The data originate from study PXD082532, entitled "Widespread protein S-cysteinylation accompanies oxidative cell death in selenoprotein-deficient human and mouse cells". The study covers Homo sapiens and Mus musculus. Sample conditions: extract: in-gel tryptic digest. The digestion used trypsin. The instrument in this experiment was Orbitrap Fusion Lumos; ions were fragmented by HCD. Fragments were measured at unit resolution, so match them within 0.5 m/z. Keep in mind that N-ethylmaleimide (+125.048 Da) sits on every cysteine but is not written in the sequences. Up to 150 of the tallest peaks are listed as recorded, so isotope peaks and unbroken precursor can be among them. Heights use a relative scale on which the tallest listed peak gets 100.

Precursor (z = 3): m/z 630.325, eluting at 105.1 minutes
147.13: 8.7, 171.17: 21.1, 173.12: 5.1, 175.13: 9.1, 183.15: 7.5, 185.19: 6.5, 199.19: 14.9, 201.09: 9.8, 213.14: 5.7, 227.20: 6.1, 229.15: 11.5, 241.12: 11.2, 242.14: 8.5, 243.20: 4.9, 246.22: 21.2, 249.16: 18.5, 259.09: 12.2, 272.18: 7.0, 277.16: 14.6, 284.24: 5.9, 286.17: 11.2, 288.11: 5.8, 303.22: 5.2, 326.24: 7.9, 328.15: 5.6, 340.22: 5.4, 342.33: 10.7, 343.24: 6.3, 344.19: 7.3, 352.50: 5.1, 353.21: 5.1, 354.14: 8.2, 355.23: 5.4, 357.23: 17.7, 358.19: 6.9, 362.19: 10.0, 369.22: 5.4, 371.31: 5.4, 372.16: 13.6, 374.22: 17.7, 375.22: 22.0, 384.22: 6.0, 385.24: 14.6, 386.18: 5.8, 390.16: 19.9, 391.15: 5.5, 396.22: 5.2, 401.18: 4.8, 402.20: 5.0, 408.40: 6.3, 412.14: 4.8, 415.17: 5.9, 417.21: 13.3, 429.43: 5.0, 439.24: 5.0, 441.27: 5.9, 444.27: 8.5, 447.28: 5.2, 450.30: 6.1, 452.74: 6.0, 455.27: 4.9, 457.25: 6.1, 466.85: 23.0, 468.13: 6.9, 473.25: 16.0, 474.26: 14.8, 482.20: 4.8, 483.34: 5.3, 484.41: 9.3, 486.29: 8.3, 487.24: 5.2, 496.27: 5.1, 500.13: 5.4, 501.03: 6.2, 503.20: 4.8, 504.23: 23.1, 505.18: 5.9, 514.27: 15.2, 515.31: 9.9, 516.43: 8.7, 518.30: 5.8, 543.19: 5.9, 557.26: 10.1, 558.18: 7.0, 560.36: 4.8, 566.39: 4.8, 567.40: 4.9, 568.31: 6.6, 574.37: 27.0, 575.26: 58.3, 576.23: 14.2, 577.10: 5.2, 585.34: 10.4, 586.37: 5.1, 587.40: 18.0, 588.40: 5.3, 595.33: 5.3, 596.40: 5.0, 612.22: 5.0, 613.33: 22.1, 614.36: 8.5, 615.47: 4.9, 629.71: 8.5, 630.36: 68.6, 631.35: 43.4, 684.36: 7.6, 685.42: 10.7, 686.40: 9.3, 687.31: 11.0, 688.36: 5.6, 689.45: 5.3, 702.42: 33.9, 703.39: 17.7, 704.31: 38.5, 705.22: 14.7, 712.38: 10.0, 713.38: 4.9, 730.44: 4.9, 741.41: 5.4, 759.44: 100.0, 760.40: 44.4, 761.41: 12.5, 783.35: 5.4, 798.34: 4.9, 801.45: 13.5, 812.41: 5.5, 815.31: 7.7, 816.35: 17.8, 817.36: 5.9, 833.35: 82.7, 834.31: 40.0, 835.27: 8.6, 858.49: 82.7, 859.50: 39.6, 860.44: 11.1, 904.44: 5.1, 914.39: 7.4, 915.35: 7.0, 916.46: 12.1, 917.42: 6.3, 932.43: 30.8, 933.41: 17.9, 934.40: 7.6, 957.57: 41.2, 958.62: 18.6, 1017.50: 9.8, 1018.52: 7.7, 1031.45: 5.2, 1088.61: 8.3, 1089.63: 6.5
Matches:
* [+42.0106]-M[+15.9949]SINAEEVVVGDLVEVK - tentative, 40%
Measured neutral mass: 1887.953 Da
Explained peaks: 147.13 -> y1; 246.22 -> y2; 375.22 -> y3; 474.26 -> y4; 587.40 -> y5; 702.42 -> y6; 759.44 -> y7; 858.49 -> y8; 957.57 -> y9; 277.16 -> b2; 390.16 -> b3; 504.23 -> b4; 575.26 -> b5; 704.31 -> b6; 833.35 -> b7; 932.43 -> b8; 466.85 -> b8^2; 1031.45 -> b9; 229.15 -> y2-17; 357.23 -> y3-18; 685.42 -> y6-17; 259.09 -> b2-18; 372.16 -> b3-18; 687.31 -> b6-17; 815.31 -> b7-18; 816.35 -> b7-17; 249.16 -> a2; 362.19 -> a3; 391.15 -> b3 iso1; 505.18 -> b4 iso1; 576.23 -> b5 iso1; 588.40 -> y5 iso1; 688.36 -> b6-17 iso1; 703.39 -> y6 iso1; 705.22 -> b6 iso1; 760.40 -> y7 iso1; 817.36 -> b7-17 iso1; 834.31 -> b7 iso1; 859.50 -> y8 iso1; 933.41 -> b8 iso1; 958.62 -> y9 iso1